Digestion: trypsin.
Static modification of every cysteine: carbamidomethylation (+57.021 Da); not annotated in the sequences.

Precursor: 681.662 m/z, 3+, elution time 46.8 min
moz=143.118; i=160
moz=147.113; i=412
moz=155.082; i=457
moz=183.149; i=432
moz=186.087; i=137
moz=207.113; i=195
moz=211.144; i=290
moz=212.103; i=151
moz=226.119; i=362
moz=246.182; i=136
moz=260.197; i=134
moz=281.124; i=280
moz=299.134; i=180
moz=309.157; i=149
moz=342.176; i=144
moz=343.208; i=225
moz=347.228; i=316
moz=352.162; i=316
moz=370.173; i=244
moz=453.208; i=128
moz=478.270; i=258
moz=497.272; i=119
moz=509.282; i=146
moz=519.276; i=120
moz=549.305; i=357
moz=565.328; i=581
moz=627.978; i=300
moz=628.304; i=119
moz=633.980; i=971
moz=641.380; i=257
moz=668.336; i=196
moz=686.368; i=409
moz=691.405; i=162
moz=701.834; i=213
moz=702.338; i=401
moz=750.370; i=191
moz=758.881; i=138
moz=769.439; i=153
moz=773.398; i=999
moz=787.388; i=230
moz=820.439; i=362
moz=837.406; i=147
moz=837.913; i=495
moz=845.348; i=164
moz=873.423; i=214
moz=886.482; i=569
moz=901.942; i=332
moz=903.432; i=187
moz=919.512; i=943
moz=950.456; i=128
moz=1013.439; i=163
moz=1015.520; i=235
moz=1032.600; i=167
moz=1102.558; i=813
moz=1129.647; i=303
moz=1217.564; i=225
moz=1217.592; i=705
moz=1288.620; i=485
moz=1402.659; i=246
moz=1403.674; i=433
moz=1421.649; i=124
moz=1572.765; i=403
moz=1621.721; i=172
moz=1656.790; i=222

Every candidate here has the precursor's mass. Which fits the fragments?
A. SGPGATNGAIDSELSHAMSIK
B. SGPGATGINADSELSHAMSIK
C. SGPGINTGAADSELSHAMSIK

Option B: SGPGATGINADSELSHAMSIK. b and y ions with a match: 15 for A, 18 for B and 13 for C.

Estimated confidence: strong
Peak identities:
* 147.113 = y1
* 155.082 = int GP
* 186.087 = int NA
* 212.103 = int GPG
* 226.119 = int PGA
* 260.197 = y2
* 281.124 = b4-H2O
* 299.134 = b4
* 342.176 = a5
* 347.228 = y3
* 352.162 = b5-H2O
* 370.173 = b5
* 453.208 = b6-H2O
* 478.270 = y4
* 497.272 = int PGATGI
* 549.305 = y5
* 686.368 = y6
* 701.834 = y13²⁺
* 773.398 = y7
* 837.406 = y16²⁺
* 886.482 = y8
* 1015.520 = y9
* 1102.558 = y10
* 1217.592 = y11
* 1288.620 = y12
* 1402.659 = y13
* 1572.765 = y15
* 1656.790 = y16-NH3